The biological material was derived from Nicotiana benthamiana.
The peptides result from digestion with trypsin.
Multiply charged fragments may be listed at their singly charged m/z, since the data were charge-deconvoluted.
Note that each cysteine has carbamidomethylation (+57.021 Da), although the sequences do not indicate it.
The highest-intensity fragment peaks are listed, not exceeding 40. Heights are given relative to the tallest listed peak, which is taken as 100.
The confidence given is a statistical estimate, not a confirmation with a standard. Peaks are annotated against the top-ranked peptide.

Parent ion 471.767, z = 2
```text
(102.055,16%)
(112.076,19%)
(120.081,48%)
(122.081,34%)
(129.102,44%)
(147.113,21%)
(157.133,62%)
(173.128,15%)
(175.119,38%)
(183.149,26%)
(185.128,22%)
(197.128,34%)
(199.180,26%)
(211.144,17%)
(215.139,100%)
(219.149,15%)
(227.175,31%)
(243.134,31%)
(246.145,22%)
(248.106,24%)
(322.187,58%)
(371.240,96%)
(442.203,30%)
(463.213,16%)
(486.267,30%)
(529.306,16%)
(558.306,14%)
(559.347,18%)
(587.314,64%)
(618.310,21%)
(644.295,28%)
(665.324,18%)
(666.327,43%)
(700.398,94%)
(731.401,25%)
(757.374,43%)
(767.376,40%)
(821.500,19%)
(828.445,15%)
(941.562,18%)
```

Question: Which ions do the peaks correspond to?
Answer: {"215.139": "a2", "371.240": "y3", "700.398": "y6", "587.314": "y5", "175.119": "y1", "243.134": "b2", "486.267": "y4", "102.055": "a1"}

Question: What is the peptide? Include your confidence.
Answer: EILTDPVR
Reliability: 0.98